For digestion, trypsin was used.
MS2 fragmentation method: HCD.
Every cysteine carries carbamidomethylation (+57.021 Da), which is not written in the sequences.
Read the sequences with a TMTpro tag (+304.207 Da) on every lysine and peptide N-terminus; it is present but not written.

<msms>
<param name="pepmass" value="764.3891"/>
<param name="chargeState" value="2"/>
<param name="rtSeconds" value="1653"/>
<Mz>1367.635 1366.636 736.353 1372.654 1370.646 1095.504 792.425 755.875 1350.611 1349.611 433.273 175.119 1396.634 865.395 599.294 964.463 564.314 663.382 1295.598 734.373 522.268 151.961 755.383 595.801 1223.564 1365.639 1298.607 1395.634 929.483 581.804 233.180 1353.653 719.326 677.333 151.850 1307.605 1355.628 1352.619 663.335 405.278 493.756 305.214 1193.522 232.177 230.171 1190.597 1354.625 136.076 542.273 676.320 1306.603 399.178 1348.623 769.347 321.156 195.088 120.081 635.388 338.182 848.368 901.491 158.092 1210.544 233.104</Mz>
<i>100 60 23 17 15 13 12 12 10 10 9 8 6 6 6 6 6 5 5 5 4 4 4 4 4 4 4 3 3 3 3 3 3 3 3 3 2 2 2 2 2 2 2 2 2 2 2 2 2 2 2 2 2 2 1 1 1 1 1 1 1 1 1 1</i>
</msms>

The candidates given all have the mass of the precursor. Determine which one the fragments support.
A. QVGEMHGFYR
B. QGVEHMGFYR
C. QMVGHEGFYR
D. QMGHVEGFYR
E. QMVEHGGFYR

Which one? E, QMVEHGGFYR. Matched b and y ion counts: 11 for A, 11 for B, 15 for C, 13 for D and 19 for E.

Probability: 99%
Fragment assignments: immonium F (120.081); immonium Y (136.076); y1-NH3 (158.092); y1 (175.119); intact tag (305.214); y2-NH3 (321.156); y2 (338.182); internal-HGGF (399.178); a1 (405.278); b1 (433.273); b6++ (493.756); b7++ (522.268); y4 (542.273); b2 (564.314); b8++ (595.801); y5 (599.294); a3 (635.388); b3 (663.382); b9++ (677.333); y6-NH3 (719.326); y6 (736.353); p-H2O++ (755.383); p-NH3++ (755.875); b4 (792.425); y7-NH3 (848.368); y7 (865.395); a5 (901.491); b5 (929.483); y8 (964.463); y9 (1095.504); b8 (1190.597); b9 (1353.653)